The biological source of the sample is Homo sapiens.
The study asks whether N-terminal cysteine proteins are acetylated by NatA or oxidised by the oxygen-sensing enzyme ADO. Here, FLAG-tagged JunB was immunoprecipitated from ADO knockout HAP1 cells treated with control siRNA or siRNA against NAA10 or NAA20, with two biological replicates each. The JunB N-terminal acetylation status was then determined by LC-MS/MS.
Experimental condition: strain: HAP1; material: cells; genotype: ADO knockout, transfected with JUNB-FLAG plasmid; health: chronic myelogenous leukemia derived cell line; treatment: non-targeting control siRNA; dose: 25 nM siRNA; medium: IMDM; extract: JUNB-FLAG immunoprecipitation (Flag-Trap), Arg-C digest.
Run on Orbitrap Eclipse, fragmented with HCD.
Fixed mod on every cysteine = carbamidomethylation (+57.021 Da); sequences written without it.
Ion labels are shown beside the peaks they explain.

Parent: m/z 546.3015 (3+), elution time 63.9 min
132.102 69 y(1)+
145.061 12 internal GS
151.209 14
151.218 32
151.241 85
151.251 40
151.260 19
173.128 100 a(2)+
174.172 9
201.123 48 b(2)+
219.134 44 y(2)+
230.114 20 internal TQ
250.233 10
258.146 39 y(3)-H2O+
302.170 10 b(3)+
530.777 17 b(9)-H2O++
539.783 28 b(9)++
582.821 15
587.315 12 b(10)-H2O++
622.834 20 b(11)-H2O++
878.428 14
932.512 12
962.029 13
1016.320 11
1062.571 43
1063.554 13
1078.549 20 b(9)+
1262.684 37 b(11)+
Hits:
#1 SLTQSYLRELAVGSL - very likely, 90%
Modifications: none
Elemental formula: C72H121N19O24
Intensity explained: 59%
Bond coverage: 6 of 14
Protein: Nuclear pore complex protein Nup98-Nup96 (NUP98, P52948)
Measured neutral mass: 1635.883 Da
Stretches of unproven order: S1-L2, Q4-E9, L10-A11, V12-G13